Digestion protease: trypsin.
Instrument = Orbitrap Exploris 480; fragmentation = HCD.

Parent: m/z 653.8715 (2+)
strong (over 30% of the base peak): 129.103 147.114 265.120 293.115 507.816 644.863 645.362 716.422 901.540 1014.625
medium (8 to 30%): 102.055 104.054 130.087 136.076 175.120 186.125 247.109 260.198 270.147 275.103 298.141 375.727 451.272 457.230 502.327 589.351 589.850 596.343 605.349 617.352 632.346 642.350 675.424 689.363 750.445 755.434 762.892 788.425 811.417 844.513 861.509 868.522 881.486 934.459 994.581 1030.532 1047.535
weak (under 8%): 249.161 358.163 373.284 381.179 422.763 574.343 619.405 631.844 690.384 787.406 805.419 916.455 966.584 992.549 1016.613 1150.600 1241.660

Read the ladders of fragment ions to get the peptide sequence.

The precursor at m/z 653.8715, charge 2+, has a neutral mass of 1305.728 Da.

y ladder as read from the C-terminus, with water plus a proton (19.018) as the base:
y1 147.114: +128.096 = K
y2 260.198: +113.084 = L/I
y3 373.284: +113.086 = L/I
y4 502.327: +129.043 = E
y5 617.352: +115.025 = D
y6 716.422: +99.070 = V
y7 844.513: +128.091 = K
y8 901.540: +57.027 = G
y9 1014.625: +113.085 = L/I
The whole peptide (MH+) lies 292.11 above the last y ion, matching maybe E + Y; order not shown

b ladder as read from the N-terminus, with a proton (1.007) as the base:
b2 293.115: +292.108 = maybe E + Y; order not shown
b ion 690.384: +397.269 = a gap, left open
b ion 805.419: +115.035 = D
b ion 934.459: +129.040 = E
b ion 1047.535: +113.076 = L/I
Going from the last b ion to the whole peptide (MH+ minus water): 241.19 = maybe K + L/I; order not shown

Putting the steps together: [292.108]LGKVDELLK. This is not a full sequence. Any L could be I.

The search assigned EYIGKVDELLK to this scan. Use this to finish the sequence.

292.108 Da is EY, whose residues add up to 292.106.
Peptide mass: 1305.718 Da (calculated).

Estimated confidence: confident
Fragment annotation: 102.06: a1; 129.10: y1-18; 130.09: y1-17; 136.08: immonium Y; 147.11: y1; 186.13: GK internal; 260.20: y2; 265.12: a2; 275.10: b2-18; 293.12: b2; 358.16: DEL internal; 373.28: y3; 422.76: y7^2+; 451.27: y8^2+; 457.23: VDEL internal; 502.33: y4; 507.82: y9^2+; 589.35: y10^2+; 589.85: y10^2+ iso1; 617.35: y5; 644.86: precursor-18^2+; 645.36: precursor-17^2+; 690.38: b6; 716.42: y6; 787.41: b7-18; 805.42: b7; 844.51: y7; 901.54: y8; 916.46: b8-18; 934.46: b8; 1014.63: y9; 1047.54: b9